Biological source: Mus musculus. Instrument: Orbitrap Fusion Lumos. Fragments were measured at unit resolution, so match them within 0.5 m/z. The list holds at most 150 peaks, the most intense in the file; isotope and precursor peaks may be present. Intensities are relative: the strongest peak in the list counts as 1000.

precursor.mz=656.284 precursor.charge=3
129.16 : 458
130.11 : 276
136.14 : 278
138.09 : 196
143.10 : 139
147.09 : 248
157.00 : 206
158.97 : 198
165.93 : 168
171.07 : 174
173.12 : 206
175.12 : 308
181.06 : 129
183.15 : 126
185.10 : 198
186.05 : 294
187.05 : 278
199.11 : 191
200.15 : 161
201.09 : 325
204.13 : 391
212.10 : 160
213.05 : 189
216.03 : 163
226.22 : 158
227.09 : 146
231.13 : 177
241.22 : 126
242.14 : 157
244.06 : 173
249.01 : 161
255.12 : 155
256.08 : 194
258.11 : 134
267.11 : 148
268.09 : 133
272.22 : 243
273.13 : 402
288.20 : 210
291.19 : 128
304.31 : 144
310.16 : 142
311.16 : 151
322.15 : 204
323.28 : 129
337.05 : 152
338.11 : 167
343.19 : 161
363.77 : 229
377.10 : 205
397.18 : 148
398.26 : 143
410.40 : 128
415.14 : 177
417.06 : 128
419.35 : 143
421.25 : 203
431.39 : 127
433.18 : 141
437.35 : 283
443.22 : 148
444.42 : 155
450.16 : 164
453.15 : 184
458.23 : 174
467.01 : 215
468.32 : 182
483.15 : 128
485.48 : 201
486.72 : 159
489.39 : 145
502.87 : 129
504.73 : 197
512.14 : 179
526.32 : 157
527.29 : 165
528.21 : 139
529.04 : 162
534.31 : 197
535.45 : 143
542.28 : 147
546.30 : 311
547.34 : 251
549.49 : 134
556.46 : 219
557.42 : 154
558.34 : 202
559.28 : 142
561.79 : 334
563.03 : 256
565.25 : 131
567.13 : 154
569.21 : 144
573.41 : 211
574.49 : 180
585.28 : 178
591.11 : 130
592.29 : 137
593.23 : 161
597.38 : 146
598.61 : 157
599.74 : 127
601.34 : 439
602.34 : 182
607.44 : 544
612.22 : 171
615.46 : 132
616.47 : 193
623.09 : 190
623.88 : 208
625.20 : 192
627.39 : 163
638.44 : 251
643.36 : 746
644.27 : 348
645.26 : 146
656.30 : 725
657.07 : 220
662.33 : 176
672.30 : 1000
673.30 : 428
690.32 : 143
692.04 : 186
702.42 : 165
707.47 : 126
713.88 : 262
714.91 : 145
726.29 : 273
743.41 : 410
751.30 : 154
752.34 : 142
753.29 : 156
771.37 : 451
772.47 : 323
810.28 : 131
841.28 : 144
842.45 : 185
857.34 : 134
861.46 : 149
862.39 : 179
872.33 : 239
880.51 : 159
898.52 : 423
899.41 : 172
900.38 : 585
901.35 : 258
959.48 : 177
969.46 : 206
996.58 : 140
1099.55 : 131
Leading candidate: REEGEAVEAGDT(ph)PEELR
Confidence in the match: 0.99
Chemical formula: C76H124N23O36P; Explained intensity: 21%; Bonds covered: 9 of 16; Source protein: Tyrosine-protein phosphatase non-receptor type 23 (Ptpn23, Q6PB44); Position in protein: 733-749; Protein's organism: Mus musculus; Residues the ladder does not order: R1-E3, G4-E5, A9-T12
Identified fragments:
a1 129.16
y1 175.12
y2 288.20
b3-18 397.18
b3 415.14
y9^2 534.31
y4 546.30
b5 601.34
b5 iso1 602.34
y5 643.36
y5 iso1 644.27
b6 672.30
b6 iso1 673.30
a7 743.41
b7 771.37
b8 900.38
b8 iso1 901.35